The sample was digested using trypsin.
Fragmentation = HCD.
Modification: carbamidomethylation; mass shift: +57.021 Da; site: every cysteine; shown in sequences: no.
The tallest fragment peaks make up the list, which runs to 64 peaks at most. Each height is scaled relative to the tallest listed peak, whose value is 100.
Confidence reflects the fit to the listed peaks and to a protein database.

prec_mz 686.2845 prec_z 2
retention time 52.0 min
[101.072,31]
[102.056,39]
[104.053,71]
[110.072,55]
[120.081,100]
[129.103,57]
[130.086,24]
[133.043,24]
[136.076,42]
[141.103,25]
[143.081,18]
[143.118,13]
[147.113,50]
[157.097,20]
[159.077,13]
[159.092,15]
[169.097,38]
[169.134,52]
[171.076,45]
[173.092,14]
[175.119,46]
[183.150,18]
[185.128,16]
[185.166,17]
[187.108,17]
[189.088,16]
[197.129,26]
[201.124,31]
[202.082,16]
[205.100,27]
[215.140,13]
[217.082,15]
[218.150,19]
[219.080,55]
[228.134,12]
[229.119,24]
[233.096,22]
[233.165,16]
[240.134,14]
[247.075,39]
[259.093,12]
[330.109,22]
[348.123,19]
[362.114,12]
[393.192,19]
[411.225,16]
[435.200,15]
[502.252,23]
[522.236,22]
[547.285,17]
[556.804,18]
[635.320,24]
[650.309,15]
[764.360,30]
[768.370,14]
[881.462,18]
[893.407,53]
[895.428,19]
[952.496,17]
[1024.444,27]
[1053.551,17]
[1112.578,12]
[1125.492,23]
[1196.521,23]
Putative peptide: DMTMEEIESMR [0.99]
Mods: none
Theoretical neutral mass: 1370.5516 Da
Precursor error: +2.1 ppm
Intensity explained: 29%
Measured neutral mass: 1370.554 Da
Order not fixed by the main ion series: D1-M2, S9-M10
What each peak is: 175.119: y_1, 393.192: y_3, 522.236: y_4, 635.320: y_5, 764.360: y_6, 893.407: y_7, 1024.444: y_8, 1125.492: y_9, 247.075: b_2, 348.123: b_3, 330.109: b_3-H2O, 219.080: a_2, 102.056: imm(E), 104.053: imm(M)